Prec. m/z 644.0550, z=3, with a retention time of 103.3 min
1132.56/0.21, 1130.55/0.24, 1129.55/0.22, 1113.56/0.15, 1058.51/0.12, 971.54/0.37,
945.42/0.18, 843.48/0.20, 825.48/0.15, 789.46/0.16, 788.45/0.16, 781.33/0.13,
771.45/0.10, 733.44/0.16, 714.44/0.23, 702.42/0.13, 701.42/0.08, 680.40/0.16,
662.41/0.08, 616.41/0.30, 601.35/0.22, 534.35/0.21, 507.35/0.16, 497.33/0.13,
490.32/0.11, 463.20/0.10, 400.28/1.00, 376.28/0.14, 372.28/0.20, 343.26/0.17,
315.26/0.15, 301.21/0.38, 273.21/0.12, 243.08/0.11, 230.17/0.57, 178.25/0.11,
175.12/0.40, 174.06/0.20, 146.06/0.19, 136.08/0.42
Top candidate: (+229.16)-VTNGLEQIIAQGTK(+229.16), 0.99
Elemental formula: C79[13C]8H150N20[15N]2O26
Theoretical neutral mass: 1929.1301 Da
Precursor mass error: +6.8 ppm
Intensity explained: 25%
Backbone bonds with an ion: 8 of 13
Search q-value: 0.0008
From protein: Oxidoreductase FAD/NAD(P)-binding domain protein (Dhaf_3502, B8FQ59)
Position in protein: 169-182
Organism: Desulfitobacterium hafniense
Measured neutral mass: 1929.143 Da
Specificity: one end was not made by the enzyme
Peaks accounted for: 230.17 (tag ion); 971.54 (b7); 714.44 (b5); 601.35 (b4); 534.35 (y3); 843.48 (b6); 733.44 (y5); 376.28 (y1); 662.41 (y4)

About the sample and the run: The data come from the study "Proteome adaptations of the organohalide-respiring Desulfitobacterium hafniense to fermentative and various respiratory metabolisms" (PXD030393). Sample organism: Desulfitobacterium hafniense DCB-2. Sample conditions: strain: DCB-2; material: cells; extract: OFF-Gel peptide fraction; fraction: 07. Digestion was done with trypsin. Acquired on Orbitrap Fusion Lumos with HCD.